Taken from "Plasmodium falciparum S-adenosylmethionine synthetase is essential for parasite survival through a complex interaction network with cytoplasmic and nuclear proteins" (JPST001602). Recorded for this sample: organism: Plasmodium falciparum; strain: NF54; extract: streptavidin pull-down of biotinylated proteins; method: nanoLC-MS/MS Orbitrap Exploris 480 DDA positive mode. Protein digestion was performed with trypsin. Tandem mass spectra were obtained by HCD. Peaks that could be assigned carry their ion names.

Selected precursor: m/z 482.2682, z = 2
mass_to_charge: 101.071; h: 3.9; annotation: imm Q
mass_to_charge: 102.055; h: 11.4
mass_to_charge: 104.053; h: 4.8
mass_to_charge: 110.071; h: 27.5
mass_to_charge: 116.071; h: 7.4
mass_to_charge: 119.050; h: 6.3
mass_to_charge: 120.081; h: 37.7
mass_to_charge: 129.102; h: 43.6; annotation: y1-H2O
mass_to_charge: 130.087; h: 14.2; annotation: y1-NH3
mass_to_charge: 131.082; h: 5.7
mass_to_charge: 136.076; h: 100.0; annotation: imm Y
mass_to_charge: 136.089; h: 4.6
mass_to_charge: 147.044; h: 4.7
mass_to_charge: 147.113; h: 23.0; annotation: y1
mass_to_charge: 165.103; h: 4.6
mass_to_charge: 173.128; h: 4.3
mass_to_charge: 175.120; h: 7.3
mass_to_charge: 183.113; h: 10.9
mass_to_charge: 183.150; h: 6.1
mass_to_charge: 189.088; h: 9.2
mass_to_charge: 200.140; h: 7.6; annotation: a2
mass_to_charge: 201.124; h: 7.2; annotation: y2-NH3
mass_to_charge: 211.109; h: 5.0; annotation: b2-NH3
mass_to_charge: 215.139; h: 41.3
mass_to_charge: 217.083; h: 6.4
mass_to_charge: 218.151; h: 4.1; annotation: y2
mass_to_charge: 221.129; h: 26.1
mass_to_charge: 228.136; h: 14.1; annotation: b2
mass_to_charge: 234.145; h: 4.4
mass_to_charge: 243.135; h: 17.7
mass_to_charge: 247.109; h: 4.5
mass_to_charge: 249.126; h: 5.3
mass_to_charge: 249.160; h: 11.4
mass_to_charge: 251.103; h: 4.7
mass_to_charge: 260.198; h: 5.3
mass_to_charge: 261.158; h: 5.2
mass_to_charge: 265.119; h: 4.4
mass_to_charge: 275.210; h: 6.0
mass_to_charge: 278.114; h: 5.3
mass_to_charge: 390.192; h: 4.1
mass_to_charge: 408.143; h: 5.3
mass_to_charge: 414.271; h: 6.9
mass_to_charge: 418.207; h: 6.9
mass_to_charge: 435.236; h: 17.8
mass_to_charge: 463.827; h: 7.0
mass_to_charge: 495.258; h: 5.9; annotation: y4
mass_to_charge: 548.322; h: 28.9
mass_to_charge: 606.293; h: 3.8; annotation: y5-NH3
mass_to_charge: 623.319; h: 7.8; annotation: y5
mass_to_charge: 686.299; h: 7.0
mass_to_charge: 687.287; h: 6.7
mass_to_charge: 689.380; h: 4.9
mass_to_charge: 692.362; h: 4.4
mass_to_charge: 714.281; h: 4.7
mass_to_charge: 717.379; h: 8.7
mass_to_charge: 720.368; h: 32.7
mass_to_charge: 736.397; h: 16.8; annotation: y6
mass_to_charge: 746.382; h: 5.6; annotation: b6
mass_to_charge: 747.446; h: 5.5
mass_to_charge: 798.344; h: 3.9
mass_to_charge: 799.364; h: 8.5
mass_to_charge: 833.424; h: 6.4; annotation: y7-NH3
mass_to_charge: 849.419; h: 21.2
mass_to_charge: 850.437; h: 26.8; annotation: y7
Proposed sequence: INLQNYAK 0.99
Modified residues: none
Chemical formula: C43H70N12O13
Monoisotopic mass: 962.5185 Da
Matched intensity: 38%
Bonds covered: 6 of 7
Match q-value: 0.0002
Observed mass: 962.522 Da
Order not shown by the fragments: N5-Y6